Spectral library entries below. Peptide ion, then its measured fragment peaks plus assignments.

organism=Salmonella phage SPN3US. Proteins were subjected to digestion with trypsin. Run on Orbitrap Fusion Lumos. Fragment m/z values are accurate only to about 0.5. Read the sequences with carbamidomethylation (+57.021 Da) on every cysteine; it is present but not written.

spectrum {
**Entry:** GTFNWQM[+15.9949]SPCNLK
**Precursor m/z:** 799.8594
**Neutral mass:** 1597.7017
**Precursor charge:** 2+
|m/z|intensidade|atribuição|
|:-:|:-:|:-:|
|104.06|30||
|110.17|33||
|120.12|100|imm(F)|
|129.12|70|y1-H2O|
|130.16|42||
|141.16|25||
|147.04|52|y1|
|159.14|38||
|169.17|35||
|170.09|21||
|175.05|61||
|183.13|25||
|185.18|32||
|187.11|24||
|197.14|29||
|201.16|22||
|213.12|27||
|215.10|26||
|218.29|20||
|225.20|23||
|226.21|22||
|228.07|22||
|240.21|31||
|243.15|25|y2-NH3|
|244.13|27||
|258.11|27||
|260.02|41|y2|
|262.10|35||
|268.18|21||
|272.20|24||
|273.09|23||
|284.05|28||
|288.12|34|b3-H2O|
|298.17|29||
|310.32|21||
|326.18|23||
|327.17|22||
|340.14|21||
|357.18|37|y3-NH3|
|371.09|21||
|372.19|28||
|374.25|24|y3|
|375.17|29||
|399.19|22||
|401.26|48||
|424.26|22||
|425.26|20||
|427.18|21||
|442.30|28||
|499.31|53||
|513.22|21||
|540.43|23||
|543.20|31||
|544.26|20||
|596.31|27||
|606.25|22|b5|
|614.32|25|y5-NH3|
|631.32|61|y5|
|671.26|26||
|718.34|35|y6|
|782.40|21||
|865.38|33|y7|
|912.38|30||
|1179.38|24|y9|
}
Reliability: 0.99

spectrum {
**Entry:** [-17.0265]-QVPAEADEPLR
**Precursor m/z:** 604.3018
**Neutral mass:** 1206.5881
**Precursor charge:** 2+
|m/z|intensidade|atribuição|
|:-:|:-:|:-:|
|120.09|4||
|129.09|8||
|136.17|2||
|141.13|15||
|147.06|3||
|169.07|26||
|175.15|8|y1|
|183.23|7||
|187.11|3||
|199.13|2||
|201.18|3||
|242.12|2||
|245.12|3||
|246.09|3||
|251.14|5||
|260.22|3||
|270.16|6|y2-H2O|
|272.16|3||
|275.18|3||
|279.14|3||
|298.14|32||
|299.13|3||
|308.17|11|b3|
|341.18|2||
|344.14|4||
|345.16|3||
|359.24|3||
|368.21|3|y3-NH3|
|369.19|10||
|379.17|5|b4|
|385.26|19|y3|
|390.22|5||
|458.20|3||
|465.87|4||
|475.16|2||
|484.19|10||
|489.34|4||
|490.34|10|y9-H2O(2+) or b5-H2O|
|491.21|4||
|496.29|3|y4-H2O|
|499.29|100|y9(2+)|
|508.28|3|b5|
|514.28|20|y4|
|533.33|3||
|539.36|3||
|586.32|10||
|587.28|4||
|595.46|7||
|613.23|3||
|629.27|24|y5|
|700.31|42|y6|
|701.31|4|y6 iso1|
|703.33|2||
|716.38|4||
|811.33|4|y7-H2O|
|829.38|44|y7|
|830.36|5|y7 iso1|
|849.36|3||
|900.36|26|y8|
|901.39|3|y8 iso1|
|930.50|6||
|948.35|4||
|967.45|3||
|997.42|5|y9|
}
Reliability: 0.99

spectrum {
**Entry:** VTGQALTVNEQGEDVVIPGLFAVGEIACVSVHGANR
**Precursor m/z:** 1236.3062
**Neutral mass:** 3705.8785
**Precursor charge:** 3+
|m/z|intensidade|atribuição|
|:-:|:-:|:-:|
|136.16|22||
|175.15|26|y1|
|185.17|22||
|201.16|36|b2|
|268.21|39||
|269.10|22||
|285.94|23||
|289.17|22|y2|
|302.23|23||
|315.22|21||
|332.28|38||
|333.34|32||
|358.18|30||
|360.30|20|y3|
|371.17|24||
|373.03|21||
|412.22|34||
|415.16|42||
|417.26|33|y4|
|429.14|22||
|442.54|20||
|443.30|23||
|457.24|23|b5|
|458.38|26||
|486.28|33||
|501.29|20||
|511.13|22||
|537.29|23|y5-NH3|
|540.21|21||
|553.36|20|b6-NH3|
|554.32|48|y5|
|555.26|30||
|578.11|24||
|585.38|42||
|592.85|40||
|635.54|26||
|646.43|22||
|653.41|35|y6|
|654.30|38||
|671.23|27||
|672.45|28||
|673.33|21||
|674.43|25||
|685.41|30|y13(2+)|
|686.23|22||
|740.32|52|y7|
|754.94|27||
|770.73|38||
|772.47|28||
|821.53|23||
|837.52|27||
|839.56|26|y8|
|840.40|20||
|843.60|22||
|844.37|20||
|872.31|22||
|907.37|23||
|955.51|24||
|977.58|100|y19(2+)|
|978.59|31||
|999.42|28|y9|
|1070.60|35|y10|
|1071.49|38||
|1183.61|24|y11|
}
Reliability: 0.99

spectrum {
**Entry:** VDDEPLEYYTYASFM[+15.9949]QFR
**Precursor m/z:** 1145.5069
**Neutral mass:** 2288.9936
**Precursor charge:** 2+
|m/z|intensidade|atribuição|
|:-:|:-:|:-:|
|136.17|19|imm(Y)|
|175.17|25|y1|
|183.15|26||
|185.23|44||
|211.22|36||
|213.22|23||
|215.15|17|b2|
|228.16|18||
|233.13|52||
|245.10|25||
|261.20|23||
|272.26|19||
|330.16|58|b3|
|340.21|100||
|342.21|20||
|360.18|18||
|389.23|67||
|396.24|18||
|409.25|21||
|411.21|24||
|426.26|29||
|431.23|18|a4|
|441.14|18|b4-H2O|
|454.26|29||
|455.23|27||
|459.24|32|b4|
|460.33|17||
|475.25|24||
|503.37|45||
|508.08|17||
|531.33|20||
|574.30|17||
|575.54|20||
|597.12|21||
|614.34|19||
|617.28|27||
|623.27|23||
|666.31|21||
|669.35|36|b6|
|680.21|19||
|699.20|29||
|717.47|17||
|744.48|17|y5|
|765.18|17||
|767.37|46||
|798.46|31|b7|
|831.45|62|y6|
|832.41|31|y6 iso1|
|838.31|19||
|854.29|25||
|902.36|94|y7|
|907.35|17||
|916.42|22|y14(2+)|
|934.71|19||
|961.44|32|b8|
|1001.53|41||
|1050.23|19||
|1065.49|59|y8|
|1066.45|22|y8 iso1|
|1102.79|21||
|1113.24|18||
|1166.49|74|y9|
|1265.41|28||
|1329.54|55|y10|
}
Reliability: 0.99

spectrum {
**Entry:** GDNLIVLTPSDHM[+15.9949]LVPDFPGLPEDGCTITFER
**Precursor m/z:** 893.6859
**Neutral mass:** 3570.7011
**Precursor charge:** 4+
|m/z|intensidade|atribuição|
|:-:|:-:|:-:|
|120.23|29|imm(F)|
|136.07|34||
|155.08|20|b2-H2O|
|171.11|13||
|173.12|13|b2|
|175.21|23|y1|
|183.21|15||
|185.22|18||
|199.21|29||
|200.22|14||
|213.19|38||
|227.13|25||
|240.20|17||
|245.18|14||
|268.28|15||
|287.13|26|b3|
|294.30|18||
|326.33|14||
|342.15|25||
|343.14|17||
|360.19|27||
|372.22|37|a4|
|383.23|15||
|398.20|13||
|399.31|16||
|400.19|30|b4|
|401.21|15||
|451.25|16|y3|
|468.32|15||
|496.33|16||
|513.26|22|b5|
|514.22|23||
|515.33|16||
|552.34|33|y4|
|553.41|17||
|554.22|20||
|561.20|27||
|562.41|14||
|599.43|15||
|612.31|13|b6|
|627.41|19||
|631.44|12||
|654.03|16||
|660.03|22||
|661.30|16||
|662.98|100|y11(2+)|
|663.84|12||
|667.19|15||
|676.38|15||
|766.52|18|y6|
|796.59|31|y14(2+)|
|826.49|12|b8|
|848.68|12||
|897.53|15||
|983.46|30|y8|
|984.49|20|y8 iso1|
|1001.68|14||
|1010.56|22|b10|
|1098.48|23|y9|
|1099.56|18|y9 iso1|
|1103.53|14||
|1109.64|20||
|1324.56|28|y11|
|1325.67|29||
}
Reliability: 0.99